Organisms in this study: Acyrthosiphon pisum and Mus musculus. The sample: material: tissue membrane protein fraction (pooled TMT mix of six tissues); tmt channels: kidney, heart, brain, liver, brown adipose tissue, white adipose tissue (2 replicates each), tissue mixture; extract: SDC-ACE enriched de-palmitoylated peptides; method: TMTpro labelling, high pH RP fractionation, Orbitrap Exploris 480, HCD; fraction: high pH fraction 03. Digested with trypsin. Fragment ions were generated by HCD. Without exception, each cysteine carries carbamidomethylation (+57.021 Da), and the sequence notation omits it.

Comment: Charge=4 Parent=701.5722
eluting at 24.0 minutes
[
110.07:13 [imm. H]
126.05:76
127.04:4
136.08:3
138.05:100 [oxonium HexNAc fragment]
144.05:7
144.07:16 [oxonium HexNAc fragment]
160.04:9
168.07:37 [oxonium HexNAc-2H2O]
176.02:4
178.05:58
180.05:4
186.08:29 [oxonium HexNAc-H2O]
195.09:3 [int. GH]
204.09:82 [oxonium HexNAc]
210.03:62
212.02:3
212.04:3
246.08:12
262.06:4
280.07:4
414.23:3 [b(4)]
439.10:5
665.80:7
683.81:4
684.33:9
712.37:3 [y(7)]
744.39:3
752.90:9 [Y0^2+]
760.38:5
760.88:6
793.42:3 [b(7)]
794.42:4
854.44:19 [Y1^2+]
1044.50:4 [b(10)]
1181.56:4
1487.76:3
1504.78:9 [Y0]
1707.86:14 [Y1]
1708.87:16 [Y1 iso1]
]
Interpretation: VSQVLHEGGHN[Glycan:HexNAc4Hex3]VTK (very likely)
Modifications: an N-glycan of composition HexNAc4Hex3 on N11
Calculated monoisotopic mass: 2802.2554 Da
Mass error: +1.5 ppm
Share of listed intensity explained: 54%
Bonds covered: 3 of 13
Order taken from the database: V1-V4, L5-E7, G8-H10, N11-K14